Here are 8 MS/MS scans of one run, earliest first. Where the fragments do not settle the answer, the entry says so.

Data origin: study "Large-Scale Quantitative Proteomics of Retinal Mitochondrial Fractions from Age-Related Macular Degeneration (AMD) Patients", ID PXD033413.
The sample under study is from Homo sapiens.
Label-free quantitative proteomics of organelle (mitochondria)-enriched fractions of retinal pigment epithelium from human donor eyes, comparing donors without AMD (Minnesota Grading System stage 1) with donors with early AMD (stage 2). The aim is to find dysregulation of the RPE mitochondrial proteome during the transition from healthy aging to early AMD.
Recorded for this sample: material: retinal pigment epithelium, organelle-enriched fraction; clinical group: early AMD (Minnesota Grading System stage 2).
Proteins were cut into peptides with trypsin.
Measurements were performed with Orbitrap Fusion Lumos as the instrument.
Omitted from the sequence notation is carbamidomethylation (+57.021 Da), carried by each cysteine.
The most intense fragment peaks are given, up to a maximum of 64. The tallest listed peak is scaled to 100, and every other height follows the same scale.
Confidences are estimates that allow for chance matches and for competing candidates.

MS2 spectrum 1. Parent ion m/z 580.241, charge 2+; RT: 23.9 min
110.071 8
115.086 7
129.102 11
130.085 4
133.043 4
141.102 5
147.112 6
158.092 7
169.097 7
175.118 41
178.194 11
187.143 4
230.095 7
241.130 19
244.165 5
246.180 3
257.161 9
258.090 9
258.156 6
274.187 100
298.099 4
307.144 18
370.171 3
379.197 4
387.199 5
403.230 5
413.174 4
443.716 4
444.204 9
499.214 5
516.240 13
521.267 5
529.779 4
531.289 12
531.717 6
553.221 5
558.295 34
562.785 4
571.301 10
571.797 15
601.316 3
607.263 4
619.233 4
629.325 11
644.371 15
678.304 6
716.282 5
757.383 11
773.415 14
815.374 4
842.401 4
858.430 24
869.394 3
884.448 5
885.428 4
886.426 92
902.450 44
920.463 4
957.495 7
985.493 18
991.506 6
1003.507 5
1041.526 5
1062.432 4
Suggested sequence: PCSHAYHCK
Reliability: 0.90
Mods: only the fixed ones
Intensity explained: 15%
Bonds covered: 8 of 8
Protein: E3 ubiquitin-protein ligase RNF13 (RNF13, O43567)
Location: 257-265
Measured neutral mass: 1158.467 Da
Ions assigned:
  147.112 y1
  307.144 y2
  444.204 y3
  607.263 y4
  678.304 y5
  815.374 y6
  1062.432 y8
  531.717 y8++
  258.090 b2
  553.221 b5
  716.282 b6
  129.102 y1-H2O
  130.085 y1-NH3
  230.095 a2
  110.071 immonium H
  133.043 immonium C(cam)

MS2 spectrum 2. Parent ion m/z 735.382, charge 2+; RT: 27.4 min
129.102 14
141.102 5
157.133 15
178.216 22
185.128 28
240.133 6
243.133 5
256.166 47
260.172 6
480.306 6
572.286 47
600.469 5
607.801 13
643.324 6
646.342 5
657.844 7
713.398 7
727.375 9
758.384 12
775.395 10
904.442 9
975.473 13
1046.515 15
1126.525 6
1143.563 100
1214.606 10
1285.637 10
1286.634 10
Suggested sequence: ALAAPAAEEKEEAR[Methyl]
Reliability: 0.50
Close rivals: ALAAPAAEEKE[Methyl]EAR (confidence 0.15); ALAAPAAEEKEE[Methyl]AR (confidence 0.15)
Positional isomers that this scan does not fully resolve.
Measured neutral mass: 1468.749 Da
Ions assigned, taking the likeliest candidate:
  260.172 y2
  775.395 y6
  904.442 y7
  975.473 y8
  1046.515 y9
  1143.563 y10
  572.286 y10++
  1214.606 y11
  607.801 y11++
  1285.637 y12
  643.324 y12++
  185.128 b2
  256.166 b3
  157.133 a2
  240.133 int. AAP
  1286.634 y12 M+1

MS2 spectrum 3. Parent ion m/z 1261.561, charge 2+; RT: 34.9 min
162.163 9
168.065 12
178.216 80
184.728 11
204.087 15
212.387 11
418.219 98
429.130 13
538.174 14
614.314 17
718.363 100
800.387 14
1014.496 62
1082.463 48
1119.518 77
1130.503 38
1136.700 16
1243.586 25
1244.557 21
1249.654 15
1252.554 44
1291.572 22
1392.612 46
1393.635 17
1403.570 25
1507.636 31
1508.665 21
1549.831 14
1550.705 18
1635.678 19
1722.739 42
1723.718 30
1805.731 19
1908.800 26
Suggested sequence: KTEPSAWSQDTGDANTN[Deamidated]GKDWGR
Reliability: 0.90
Mods: deamidation on N17
Intensity explained: 58%
Bonds covered: 10 of 22
Protein: Protein LYRIC (MTDH, Q86UE4)
Location: 316-338
Measured neutral mass: 2521.107 Da
Ions assigned:
  418.219 y3
  718.363 y6
  1119.518 y10
  1291.572 y12
  1392.612 y13
  1507.636 y14
  1635.678 y15
  1722.739 y16
  1908.800 y17
  1082.463 y20++
  614.314 b6
  800.387 b7
  1130.503 b10
  1252.554 p-H2O++

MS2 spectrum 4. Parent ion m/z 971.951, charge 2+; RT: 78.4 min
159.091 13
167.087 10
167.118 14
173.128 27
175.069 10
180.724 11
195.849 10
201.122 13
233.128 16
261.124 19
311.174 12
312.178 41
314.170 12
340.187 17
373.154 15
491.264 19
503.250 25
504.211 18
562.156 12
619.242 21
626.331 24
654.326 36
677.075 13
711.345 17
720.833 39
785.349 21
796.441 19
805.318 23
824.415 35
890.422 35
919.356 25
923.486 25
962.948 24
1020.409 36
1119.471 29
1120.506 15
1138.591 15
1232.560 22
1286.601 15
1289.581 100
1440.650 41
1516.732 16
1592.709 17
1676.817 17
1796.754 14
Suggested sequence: YPIEHGIITNWDD[Dehydrated]MEK
Reliability: 0.55
Close rivals: YPIEHGIITNWDDME[Dehydrated]K (confidence 0.25); YPIEHGIITNWD[Dehydrated]DMEK (confidence 0.05)
Positional isomers that this scan does not fully resolve.
Measured neutral mass: 1941.887 Da
Ions assigned, taking the likeliest candidate:
  504.211 y4
  619.242 y5
  805.318 y6
  919.356 y7
  1020.409 y8
  1440.650 y12
  720.833 y12++
  785.349 y13++
  890.422 y15++
  261.124 b2
  503.250 b4
  1138.591 b10
  654.326 b11-NH3++
  711.345 b12-H2O++
  233.128 a2
  962.948 p-H2O++
  340.187 int. PIE
  159.091 immonium W

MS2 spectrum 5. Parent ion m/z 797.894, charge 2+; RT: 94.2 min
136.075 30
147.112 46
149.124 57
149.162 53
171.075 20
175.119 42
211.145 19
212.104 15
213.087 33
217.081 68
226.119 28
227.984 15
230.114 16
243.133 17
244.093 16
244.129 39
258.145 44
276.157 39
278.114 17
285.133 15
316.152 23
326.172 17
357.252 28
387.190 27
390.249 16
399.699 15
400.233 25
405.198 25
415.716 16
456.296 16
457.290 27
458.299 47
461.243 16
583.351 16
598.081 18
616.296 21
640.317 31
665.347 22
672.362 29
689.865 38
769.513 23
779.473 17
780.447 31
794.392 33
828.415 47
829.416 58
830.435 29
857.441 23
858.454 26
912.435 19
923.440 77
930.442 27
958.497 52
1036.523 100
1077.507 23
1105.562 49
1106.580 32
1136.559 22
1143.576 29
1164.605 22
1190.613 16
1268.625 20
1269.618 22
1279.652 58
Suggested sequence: TDVN[Deamidated]KIEEFLEEK
Reliability: 0.99
Mods: deamidation on N4
Intensity explained: 39%
Bonds covered: 11 of 12
Protein: Chloride intracellular channel protein 6 (CLIC6, Q96NY7)
Location: 538-550
Measured neutral mass: 1593.773 Da
Ions assigned:
  147.112 y1
  276.157 y2
  405.198 y3
  665.347 y5
  794.392 y6
  923.440 y7
  1036.523 y8
  1164.605 y9
  1279.652 y10
  640.317 y10++
  689.865 y11++
  217.081 b2
  316.152 b3
  672.362 b6
  930.442 b8
  1077.507 b9
  1190.613 b10
  258.145 y2-H2O
  387.190 y3-H2O
  912.435 b8-H2O

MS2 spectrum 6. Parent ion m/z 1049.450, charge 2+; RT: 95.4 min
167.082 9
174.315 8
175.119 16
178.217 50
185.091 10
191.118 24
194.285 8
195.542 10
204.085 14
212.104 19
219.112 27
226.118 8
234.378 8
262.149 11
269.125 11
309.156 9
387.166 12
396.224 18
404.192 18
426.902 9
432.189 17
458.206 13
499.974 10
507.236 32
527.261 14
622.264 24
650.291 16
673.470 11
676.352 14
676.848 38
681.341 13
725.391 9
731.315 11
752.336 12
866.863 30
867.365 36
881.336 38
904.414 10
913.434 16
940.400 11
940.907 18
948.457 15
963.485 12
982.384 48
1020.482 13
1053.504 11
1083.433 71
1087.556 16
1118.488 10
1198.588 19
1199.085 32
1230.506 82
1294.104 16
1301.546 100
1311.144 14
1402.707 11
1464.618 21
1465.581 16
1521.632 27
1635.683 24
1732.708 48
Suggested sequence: AFFPNGYAFTTGSDDATCR
Reliability: 0.99
Mods: only the fixed ones
Intensity explained: 57%
Bonds covered: 13 of 18
Protein: Guanine nucleotide-binding protein G(I)/G(S)/G(T) subunit beta-2 (GNB2, P62879)
Location: 233-251
Measured neutral mass: 2096.885 Da
Ions assigned:
  175.119 y1
  507.236 y4
  622.264 y5
  881.336 y8
  982.384 y9
  1083.433 y10
  1230.506 y11
  1301.546 y12
  1464.618 y13
  1521.632 y14
  1635.683 y15
  1732.708 y16
  866.863 y16++
  940.400 y17++
  219.112 b2
  191.118 a2
  212.104 int. PN
  269.125 int. PNG
  432.189 int. PNGY
  650.291 int. PNGYAF
  867.365 y16++ M+1
  940.907 y17++ M+1

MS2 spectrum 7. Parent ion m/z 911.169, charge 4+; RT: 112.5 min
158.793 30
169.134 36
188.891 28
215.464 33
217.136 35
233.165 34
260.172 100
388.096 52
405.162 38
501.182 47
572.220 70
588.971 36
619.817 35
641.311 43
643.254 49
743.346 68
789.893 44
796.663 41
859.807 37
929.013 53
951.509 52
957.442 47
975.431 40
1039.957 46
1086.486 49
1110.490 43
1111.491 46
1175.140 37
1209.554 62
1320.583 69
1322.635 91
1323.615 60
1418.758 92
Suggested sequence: FLNEHPGGEEVLLEQAGVDASESFEDVGHSSDAR[Methyl]
Reliability: 0.30
Close rivals: FLNEHPGGEEVLLEQAGVDASESFEDVGHSSD[Methyl]AR (confidence 0.05)
Positional isomers that this scan does not fully resolve.
Measured neutral mass: 3640.647 Da
Ions assigned, taking the likeliest candidate:
  260.172 y2
  743.346 y7
  957.442 y9
  1086.486 y10
  1320.583 y12
  975.431 y19++
  641.311 b5
  1110.490 b10
  1209.554 b11
  1322.635 b12
  233.165 a2
  1111.491 b10 M+1

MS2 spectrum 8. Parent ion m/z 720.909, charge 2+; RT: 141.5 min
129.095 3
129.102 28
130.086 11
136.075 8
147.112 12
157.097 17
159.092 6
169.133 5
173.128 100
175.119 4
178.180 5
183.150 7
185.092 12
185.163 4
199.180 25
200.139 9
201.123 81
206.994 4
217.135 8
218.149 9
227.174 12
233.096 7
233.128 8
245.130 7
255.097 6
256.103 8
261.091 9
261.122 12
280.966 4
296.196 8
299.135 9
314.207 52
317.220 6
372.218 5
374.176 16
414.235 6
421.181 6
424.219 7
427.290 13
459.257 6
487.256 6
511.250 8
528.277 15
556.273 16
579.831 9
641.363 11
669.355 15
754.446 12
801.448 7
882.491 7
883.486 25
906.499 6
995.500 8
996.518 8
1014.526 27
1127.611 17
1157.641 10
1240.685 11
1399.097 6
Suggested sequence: TVLIMELINN[Ammonia-loss]VAK
Reliability: 0.60
Close rivals: TVLIMELIN[Ammonia-loss]NVAK (confidence 0.15)
Positional isomers that this scan does not fully resolve.
Measured neutral mass: 1439.803 Da
Ions assigned, taking the likeliest candidate:
  147.112 y1
  218.149 y2
  317.220 y3
  414.235 y4
  528.277 y5
  641.363 y6
  754.446 y7
  883.486 y8
  1014.526 y9
  1127.611 y10
  1240.685 y11
  201.123 b2
  314.207 b3
  427.290 b4
  129.102 y1-H2O
  130.086 y1-NH3
  200.139 y2-H2O
  511.250 y5-NH3
  996.518 y9-H2O
  296.196 b3-H2O
  669.355 b6-H2O
  173.128 a2
  199.180 int. LI-CO
  217.135 int. IM-CO
  227.174 int. LI
  233.096 int. ME-CO
  245.130 int. IM
  261.091 int. ME
  374.176 int. IME
  424.219 int. INN[Ammonia-loss]V
  487.256 int. LIME